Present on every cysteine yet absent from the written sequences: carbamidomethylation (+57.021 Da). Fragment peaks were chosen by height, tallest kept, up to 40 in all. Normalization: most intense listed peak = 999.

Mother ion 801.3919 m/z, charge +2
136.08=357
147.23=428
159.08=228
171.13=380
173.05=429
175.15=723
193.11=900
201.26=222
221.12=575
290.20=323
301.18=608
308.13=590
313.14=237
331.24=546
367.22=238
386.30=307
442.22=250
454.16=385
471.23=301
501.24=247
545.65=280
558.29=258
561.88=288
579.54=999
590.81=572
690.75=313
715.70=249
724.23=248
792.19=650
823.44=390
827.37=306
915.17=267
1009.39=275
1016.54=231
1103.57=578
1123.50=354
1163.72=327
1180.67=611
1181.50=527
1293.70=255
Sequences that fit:
* VGDNISTDEISPAGAR (90%)
Mods: none
Elemental formula: C65H108N20O27
Monoisotopic mass: 1600.7693 Da
Error: -0.0 ppm
Share of listed intensity explained: 19%
Bonds covered: 6 of 15
Protein: Aconitate hydratase (MSMEI_1081, I7G321)
Residues: 480-495
Identified fragments: 175.15 y1, 386.30 b4, 471.23 y5, 558.29 y6, 792.19 prec-H2O++, 1016.54 y10, 1103.57 y11

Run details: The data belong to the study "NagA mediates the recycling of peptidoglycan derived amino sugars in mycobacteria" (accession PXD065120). In terms of species, the sample is from Mycolicibacterium smegmatis. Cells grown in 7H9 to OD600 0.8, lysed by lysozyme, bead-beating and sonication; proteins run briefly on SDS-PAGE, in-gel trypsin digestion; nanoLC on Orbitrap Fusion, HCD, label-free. Experimental condition: material: whole cells; medium: Middlebrook 7H9; time: mid-exponential phase (OD600 0.8); genotype: nagA deletion mutant. Proteins were cut into peptides with trypsin. The experiment used Orbitrap Fusion as its mass spectrometer. MS2 resolution: low (0.5 m/z tolerance).